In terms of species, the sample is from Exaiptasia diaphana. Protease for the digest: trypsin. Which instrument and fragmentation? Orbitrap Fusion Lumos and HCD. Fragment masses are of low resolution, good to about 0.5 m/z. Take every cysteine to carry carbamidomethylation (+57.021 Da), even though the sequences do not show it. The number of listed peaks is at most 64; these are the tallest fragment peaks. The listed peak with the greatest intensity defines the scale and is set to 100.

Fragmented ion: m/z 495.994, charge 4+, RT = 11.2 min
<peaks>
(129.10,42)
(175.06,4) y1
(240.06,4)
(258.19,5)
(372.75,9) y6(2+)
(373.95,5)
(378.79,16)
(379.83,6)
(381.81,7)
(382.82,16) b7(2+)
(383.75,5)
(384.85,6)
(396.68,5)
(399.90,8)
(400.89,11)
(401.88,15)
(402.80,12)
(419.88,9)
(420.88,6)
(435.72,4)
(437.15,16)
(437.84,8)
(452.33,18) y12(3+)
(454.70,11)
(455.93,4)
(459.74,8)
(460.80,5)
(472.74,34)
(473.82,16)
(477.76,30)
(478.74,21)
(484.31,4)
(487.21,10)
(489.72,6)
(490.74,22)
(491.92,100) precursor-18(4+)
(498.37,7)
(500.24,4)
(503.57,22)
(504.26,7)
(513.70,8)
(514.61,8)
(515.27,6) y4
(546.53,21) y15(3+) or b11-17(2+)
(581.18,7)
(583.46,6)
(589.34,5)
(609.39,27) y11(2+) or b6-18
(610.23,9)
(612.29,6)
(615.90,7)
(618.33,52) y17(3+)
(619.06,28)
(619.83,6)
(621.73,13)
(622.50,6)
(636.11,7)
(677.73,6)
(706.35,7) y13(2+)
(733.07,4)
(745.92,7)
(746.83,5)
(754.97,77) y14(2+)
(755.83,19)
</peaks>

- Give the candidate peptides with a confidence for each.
  KSEKPGHGGDDEQTPSRR (confidence 0.99)

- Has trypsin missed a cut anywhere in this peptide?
  2 (after K1 and R17).